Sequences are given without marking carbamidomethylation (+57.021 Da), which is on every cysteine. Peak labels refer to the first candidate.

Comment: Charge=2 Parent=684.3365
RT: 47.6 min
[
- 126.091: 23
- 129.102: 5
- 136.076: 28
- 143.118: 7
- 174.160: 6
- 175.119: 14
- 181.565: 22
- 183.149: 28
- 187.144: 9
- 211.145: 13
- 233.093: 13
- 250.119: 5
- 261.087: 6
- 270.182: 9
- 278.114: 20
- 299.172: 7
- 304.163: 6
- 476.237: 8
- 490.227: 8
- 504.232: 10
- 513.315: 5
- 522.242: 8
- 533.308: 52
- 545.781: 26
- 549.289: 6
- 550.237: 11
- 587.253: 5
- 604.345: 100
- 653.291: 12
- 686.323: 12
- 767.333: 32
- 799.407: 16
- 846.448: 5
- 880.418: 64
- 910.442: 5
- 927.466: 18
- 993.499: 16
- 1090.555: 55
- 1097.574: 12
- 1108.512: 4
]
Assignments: 175.119: y1 +R | 304.163: y2 +E | 490.227: y4 +GE | 653.291: y5 +Y | 767.333: y6 +N | 880.418: y7 +L | 993.499: y8 +I | 1090.555: y9 +P | 545.781: y9++ | 278.114: b2 +YN | 261.087: b2-NH3 | 250.119: a2 | 183.149: PI-CO internal | 211.145: PI internal | 136.076: Y immonium
Proposed sequence: YNPILNYGEER, probability 0.99
Mods: none | Formula: C61H90N16O20 | Error: +4.9 ppm | Backbone bonds with an ion: 8 of 10 | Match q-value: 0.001 | Protein's organism: Saccharomyces cerevisiae | Precursor neutral mass: 1366.658 Da | Cleavage: one end was not made by the enzyme

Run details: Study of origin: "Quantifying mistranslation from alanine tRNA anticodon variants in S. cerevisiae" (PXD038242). Source species: Saccharomyces cerevisiae. Sample conditions: material: cells; medium: medium lacking leucine and uracil. The peptides come from proteins digested with trypsin. Acquired on Orbitrap Eclipse with HCD.